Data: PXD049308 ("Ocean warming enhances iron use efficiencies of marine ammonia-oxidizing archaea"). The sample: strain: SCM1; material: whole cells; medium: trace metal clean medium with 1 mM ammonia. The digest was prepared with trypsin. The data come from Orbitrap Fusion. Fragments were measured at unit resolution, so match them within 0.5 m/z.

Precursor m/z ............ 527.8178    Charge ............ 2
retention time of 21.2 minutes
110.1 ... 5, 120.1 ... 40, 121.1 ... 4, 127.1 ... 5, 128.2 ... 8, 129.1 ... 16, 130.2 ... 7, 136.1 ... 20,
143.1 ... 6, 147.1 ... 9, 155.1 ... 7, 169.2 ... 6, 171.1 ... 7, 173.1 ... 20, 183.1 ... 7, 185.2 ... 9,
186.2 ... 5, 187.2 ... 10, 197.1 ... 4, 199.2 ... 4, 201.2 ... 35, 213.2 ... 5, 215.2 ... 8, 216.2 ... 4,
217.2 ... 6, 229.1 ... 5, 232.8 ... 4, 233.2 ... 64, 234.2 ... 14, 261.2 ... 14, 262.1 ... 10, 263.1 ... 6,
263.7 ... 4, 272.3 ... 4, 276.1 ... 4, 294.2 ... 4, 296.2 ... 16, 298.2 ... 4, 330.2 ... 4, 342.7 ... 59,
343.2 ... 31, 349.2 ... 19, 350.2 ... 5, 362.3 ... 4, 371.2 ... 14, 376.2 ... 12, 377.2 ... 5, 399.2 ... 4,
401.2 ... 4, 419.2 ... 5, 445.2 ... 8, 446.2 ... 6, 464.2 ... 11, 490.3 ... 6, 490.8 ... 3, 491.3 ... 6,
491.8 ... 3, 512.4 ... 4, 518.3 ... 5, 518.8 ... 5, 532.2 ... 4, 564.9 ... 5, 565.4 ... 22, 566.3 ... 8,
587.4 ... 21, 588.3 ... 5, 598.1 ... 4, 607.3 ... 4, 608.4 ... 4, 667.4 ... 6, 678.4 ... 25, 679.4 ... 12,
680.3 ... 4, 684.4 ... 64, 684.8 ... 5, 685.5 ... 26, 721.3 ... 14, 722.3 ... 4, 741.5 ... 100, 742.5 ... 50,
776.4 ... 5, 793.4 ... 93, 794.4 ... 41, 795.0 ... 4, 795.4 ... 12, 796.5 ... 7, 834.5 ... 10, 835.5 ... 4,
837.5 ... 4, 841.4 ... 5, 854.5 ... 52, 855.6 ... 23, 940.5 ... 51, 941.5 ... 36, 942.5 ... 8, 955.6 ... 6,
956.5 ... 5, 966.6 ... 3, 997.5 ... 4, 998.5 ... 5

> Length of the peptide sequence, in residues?
Length: 10 residues.

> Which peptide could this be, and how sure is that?
VTIGPPTLTR, confident

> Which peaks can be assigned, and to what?
173.1 = a2, 183.1 = b2-H2O, 201.2 = b2, 276.1 = y2, 296.2 = b3-H2O, 342.7 = y6^2+, 371.2 = b4 or y7^2+, 490.3 = y4, 565.4 = b6, 566.3 = b6 isotope, 587.4 = y5, 588.3 = y5 isotope, 667.4 = y6-NH3, 684.4 = y6, 741.5 = y7, 742.5 = y7 isotope, 837.5 = y8-NH3, 854.5 = y8, 855.6 = y8 isotope, 955.6 = y9, 956.5 = y9 isotope